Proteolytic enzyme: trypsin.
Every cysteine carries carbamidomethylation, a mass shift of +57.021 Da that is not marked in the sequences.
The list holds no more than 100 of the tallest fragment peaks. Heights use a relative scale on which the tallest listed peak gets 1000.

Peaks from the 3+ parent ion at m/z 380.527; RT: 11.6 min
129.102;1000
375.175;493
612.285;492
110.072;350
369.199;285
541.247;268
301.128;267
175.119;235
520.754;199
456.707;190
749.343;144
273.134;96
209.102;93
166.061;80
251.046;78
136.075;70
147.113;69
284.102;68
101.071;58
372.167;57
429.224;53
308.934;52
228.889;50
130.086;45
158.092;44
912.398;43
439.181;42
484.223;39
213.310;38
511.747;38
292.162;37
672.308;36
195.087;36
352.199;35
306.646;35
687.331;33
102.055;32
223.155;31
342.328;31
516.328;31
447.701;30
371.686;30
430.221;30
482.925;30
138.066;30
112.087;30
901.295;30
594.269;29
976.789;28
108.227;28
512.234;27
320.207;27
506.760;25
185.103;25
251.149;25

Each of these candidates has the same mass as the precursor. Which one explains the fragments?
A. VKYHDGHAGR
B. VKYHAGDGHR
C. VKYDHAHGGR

VKYHAGDGHR, labeled B.

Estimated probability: 0.99
Explained peaks:
175.119 y1+
369.199 y3+
185.103 y3++
484.223 y4+
541.247 y5+
612.285 y6+
306.646 y6++
749.343 y7+
375.175 y7++
912.398 y8+
456.707 y8++
520.754 y9++
158.092 y1-NH3+
594.269 y6-H2O+
447.701 y8-H2O++
511.747 y9-H2O++
195.087 int(GH)
209.102 int(HA)
273.134 int(YH-CO)
301.128 int(YH)
372.167 int(YHA)
429.224 int(KYH)
110.072 imm H
112.087 imm R-NH3
136.075 imm Y